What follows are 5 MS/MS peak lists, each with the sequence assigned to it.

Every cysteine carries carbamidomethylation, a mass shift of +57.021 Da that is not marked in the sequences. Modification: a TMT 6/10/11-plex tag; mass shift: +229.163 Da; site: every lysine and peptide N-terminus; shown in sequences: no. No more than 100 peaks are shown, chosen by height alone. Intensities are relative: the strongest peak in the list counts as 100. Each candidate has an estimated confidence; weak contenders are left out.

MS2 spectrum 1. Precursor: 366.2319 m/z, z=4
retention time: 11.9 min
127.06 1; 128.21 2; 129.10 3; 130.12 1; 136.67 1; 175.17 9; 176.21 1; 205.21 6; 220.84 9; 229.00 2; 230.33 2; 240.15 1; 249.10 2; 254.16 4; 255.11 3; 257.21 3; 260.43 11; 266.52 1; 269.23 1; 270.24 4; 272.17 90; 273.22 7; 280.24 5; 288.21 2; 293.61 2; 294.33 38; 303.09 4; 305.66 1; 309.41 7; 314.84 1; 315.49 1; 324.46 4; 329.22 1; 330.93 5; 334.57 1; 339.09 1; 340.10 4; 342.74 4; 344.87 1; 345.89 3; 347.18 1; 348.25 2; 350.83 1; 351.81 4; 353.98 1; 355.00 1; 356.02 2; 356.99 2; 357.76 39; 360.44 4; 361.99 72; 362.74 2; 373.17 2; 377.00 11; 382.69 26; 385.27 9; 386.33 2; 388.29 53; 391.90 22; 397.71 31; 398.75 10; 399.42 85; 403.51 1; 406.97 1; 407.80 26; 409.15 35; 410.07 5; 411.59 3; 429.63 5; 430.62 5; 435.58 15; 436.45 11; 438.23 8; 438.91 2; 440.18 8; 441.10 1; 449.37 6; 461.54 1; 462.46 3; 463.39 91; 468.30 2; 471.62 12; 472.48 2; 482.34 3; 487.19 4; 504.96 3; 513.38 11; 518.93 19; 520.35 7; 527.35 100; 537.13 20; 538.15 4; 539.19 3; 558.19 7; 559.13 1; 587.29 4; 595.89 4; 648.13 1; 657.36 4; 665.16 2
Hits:
#1 KPLQQHPR (near certain)
Modified residues: only the fixed ones | Elemental formula: C60[13C]8H114N18[15N]2O15 | Error: +0.2 ppm | Intensity explained: 54% | Backbone bonds with an ion: 6 of 7 | Precursor neutral mass: 1460.898 Da
Fragment assignments: 175.17 (y1) | 272.17 (y2) | 294.33 (b1 2+) | 361.99 (precursor-H2O 4+) | 397.71 (b6 3+) | 399.42 (b3 2+) | 409.15 (y3) | 410.07 (y3 13C) | 463.39 (b4 2+) | 527.35 (b5 2+) | 537.13 (y4) | 538.15 (y4 13C)

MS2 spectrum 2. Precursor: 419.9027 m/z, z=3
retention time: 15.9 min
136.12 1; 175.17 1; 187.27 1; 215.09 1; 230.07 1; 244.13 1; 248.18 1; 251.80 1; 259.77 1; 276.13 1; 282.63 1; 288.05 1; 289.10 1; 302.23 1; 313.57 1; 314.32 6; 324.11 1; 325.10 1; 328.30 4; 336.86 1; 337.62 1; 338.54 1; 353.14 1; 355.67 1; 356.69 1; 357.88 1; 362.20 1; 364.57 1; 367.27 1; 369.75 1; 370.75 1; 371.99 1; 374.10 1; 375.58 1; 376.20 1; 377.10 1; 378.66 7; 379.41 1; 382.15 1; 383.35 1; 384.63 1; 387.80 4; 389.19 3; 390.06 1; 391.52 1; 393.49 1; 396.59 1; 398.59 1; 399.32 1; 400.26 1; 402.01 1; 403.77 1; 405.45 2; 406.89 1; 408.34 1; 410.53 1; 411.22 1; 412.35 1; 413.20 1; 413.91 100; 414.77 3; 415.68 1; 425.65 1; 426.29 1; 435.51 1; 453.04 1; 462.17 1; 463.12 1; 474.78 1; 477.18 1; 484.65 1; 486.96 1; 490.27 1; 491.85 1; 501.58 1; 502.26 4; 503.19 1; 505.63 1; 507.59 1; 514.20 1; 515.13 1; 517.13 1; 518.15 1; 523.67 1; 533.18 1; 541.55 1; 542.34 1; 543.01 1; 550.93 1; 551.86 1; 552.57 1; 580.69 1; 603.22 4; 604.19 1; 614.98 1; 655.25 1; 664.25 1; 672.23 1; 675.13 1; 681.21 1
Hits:
#1 QCHTILTR (very likely)
Modified residues: only the fixed ones | Elemental formula: C50[13C]4H93N16[15N]O15S | Error: +0.0 ppm | Intensity explained: 71% | Backbone bonds with an ion: 3 of 7 | Precursor neutral mass: 1256.686 Da
Fragment assignments: 328.30 (b3 2+) | 378.66 (b4 2+) | 389.19 (y3) | 390.06 (y3 13C) | 413.91 (precursor-H2O 3+) | 502.26 (y4) | 503.19 (y4 13C) | 603.22 (y5) | 604.19 (y5 13C)

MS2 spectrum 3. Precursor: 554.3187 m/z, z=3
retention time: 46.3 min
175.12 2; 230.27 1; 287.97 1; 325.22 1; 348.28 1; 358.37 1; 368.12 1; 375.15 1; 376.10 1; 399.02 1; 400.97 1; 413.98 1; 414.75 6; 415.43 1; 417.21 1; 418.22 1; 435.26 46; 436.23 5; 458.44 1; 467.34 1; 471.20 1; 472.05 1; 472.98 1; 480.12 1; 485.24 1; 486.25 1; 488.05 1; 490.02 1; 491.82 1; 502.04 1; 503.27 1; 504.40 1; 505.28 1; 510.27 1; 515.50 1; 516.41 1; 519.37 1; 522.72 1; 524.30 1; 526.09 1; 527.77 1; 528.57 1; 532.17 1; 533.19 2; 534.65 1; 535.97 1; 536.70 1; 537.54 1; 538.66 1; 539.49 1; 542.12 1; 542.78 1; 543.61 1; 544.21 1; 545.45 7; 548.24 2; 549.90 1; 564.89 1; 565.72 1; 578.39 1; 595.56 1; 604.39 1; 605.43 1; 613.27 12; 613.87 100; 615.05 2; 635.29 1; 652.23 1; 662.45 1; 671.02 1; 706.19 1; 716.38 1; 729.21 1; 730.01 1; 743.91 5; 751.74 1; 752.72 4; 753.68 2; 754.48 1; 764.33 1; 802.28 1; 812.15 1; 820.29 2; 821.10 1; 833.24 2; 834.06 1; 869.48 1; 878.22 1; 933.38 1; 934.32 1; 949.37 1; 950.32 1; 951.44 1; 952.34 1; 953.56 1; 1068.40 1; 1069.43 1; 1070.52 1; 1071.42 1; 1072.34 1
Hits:
#1 QLKPGEDPYR (very likely)
Modified residues: only the fixed ones | Elemental formula: C69[13C]8H123N17[15N]2O21 | Error: -0.4 ppm | Intensity explained: 66% | Backbone bonds with an ion: 3 of 9 | Precursor neutral mass: 1659.934 Da
Fragment assignments: 414.75 (b3 2+) | 435.26 (y3) | 436.23 (y3 13C) | 613.87 (b7 2+) | 743.91 (b9 2+)

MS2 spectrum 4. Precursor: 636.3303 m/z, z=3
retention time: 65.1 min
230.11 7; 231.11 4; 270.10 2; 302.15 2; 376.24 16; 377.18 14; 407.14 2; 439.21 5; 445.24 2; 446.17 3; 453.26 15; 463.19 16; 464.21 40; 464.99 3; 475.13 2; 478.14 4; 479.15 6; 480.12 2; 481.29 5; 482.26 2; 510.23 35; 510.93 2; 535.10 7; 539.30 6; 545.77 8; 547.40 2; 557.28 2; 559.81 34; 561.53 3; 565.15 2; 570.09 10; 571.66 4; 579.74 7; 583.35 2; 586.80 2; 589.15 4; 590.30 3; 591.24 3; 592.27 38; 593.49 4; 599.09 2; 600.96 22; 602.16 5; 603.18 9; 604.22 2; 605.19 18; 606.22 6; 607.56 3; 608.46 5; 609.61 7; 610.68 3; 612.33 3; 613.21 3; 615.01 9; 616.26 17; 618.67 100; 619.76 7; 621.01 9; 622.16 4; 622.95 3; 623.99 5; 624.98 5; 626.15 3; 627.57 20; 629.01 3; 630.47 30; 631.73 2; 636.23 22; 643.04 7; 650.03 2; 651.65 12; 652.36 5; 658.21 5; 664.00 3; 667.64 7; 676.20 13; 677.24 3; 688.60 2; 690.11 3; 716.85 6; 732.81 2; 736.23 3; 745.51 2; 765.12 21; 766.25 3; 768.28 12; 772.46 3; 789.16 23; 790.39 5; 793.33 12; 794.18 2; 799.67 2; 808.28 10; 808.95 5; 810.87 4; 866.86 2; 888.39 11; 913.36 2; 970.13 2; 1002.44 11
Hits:
#1 VFEYHNVLSNWNR (near certain)
Modified residues: only the fixed ones | Elemental formula: C85[13C]4H128N23[15N]O23 | Error: +0.1 ppm | Intensity explained: 31% | Backbone bonds with an ion: 9 of 12 | Precursor neutral mass: 1905.969 Da
Fragment assignments: 453.26 (b5 2+) | 475.13 (y3) | 510.23 (b6 2+) | 559.81 (b7 2+) | 570.09 (y9 2+) | 589.15 (y4) | 605.19 (b3) | 606.22 (b3 13C) | 616.26 (b8 2+) | 630.47 (precursor-H2O 3+) | 651.65 (y10 2+) | 658.21 (y5-H2O) | 676.20 (y5) | 677.24 (y5 13C) | 768.28 (b4) | 789.16 (y6) | 866.86 (b12 2+) | 888.39 (y7) | 1002.44 (y8)

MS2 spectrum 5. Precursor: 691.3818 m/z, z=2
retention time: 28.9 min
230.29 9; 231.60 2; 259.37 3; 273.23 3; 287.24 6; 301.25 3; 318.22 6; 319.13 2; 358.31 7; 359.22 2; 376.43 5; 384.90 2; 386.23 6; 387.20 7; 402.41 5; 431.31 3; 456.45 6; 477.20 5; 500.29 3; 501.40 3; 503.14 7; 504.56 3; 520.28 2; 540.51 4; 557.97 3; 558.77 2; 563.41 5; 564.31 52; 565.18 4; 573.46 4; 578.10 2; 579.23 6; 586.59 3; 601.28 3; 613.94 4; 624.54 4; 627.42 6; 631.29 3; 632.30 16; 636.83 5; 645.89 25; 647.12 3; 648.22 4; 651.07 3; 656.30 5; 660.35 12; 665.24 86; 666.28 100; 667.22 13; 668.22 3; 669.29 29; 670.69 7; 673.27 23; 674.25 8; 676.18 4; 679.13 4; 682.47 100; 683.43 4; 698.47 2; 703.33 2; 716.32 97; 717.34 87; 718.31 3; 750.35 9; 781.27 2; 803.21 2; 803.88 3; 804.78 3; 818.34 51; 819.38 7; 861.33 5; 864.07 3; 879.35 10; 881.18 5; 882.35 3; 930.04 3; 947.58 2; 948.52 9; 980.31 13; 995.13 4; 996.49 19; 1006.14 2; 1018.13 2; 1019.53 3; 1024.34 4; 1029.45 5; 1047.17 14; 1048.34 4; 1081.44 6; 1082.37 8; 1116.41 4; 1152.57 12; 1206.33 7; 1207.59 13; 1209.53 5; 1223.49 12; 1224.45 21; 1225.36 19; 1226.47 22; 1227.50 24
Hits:
#1 ATTEADSTK (near certain)
Modified residues: only the fixed ones | Elemental formula: C52[13C]8H102N12[15N]2O22 | Error: -0.8 ppm | Intensity explained: 24% | Backbone bonds with an ion: 7 of 8 | Precursor neutral mass: 1380.749 Da
Fragment assignments: 273.23 (a1) | 301.25 (b1) | 477.20 (y2) | 564.31 (y3) | 565.18 (y3 13C) | 632.30 (b4) | 682.47 (precursor-H2O 2+) | 703.33 (b5) | 750.35 (y5) | 818.34 (b6) | 819.38 (b6 13C) | 879.35 (y6) | 980.31 (y7) | 1081.44 (y8)

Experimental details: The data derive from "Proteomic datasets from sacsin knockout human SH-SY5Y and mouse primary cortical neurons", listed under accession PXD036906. This one is from Mus musculus. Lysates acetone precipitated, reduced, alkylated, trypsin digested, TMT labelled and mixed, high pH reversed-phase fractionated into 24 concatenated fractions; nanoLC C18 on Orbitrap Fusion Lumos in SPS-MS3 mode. Proteolytic enzyme: trypsin. Spectra were acquired by CID fragmentation. Fragment masses are of low resolution, good to about 0.5 m/z.